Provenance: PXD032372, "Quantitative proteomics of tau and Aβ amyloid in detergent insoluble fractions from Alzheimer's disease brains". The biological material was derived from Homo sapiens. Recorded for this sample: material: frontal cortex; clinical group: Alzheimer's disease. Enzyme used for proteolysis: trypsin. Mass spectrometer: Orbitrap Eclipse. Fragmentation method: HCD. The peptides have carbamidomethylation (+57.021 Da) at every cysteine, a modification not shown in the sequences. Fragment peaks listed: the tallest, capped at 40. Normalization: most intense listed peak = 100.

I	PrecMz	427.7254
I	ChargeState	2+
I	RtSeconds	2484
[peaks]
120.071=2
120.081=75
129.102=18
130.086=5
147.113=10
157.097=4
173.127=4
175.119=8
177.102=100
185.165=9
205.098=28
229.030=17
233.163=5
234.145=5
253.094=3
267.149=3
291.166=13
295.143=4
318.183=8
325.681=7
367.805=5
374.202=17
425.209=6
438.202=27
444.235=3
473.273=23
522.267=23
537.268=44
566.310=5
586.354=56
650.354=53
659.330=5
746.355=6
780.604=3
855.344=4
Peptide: GFLVM(ox)GSK (near certain)
Mods: oxidation on M5 | Formula: C38H63N9O11S | Mass error: -0.6 ppm | Bonds covered: 6 of 7 | Stretches of unproven order: G1-F2
Ions assigned: 147.113 = y1 +K; 234.145 = y2 +S; 291.166 = y3 +G; 438.202 = y4 +M(ox); 537.268 = y5 +V; 650.354 = y6 +L; 325.681 = y6(2+); 205.098 = b2 +GF; 318.183 = b3 +L; 129.102 = y1-H2O; 130.086 = y1-NH3; 374.202 = y4-CH4SO; 473.273 = y5-CH4SO; 586.354 = y6-CH4SO; 177.102 = a2; 120.081 = immonium F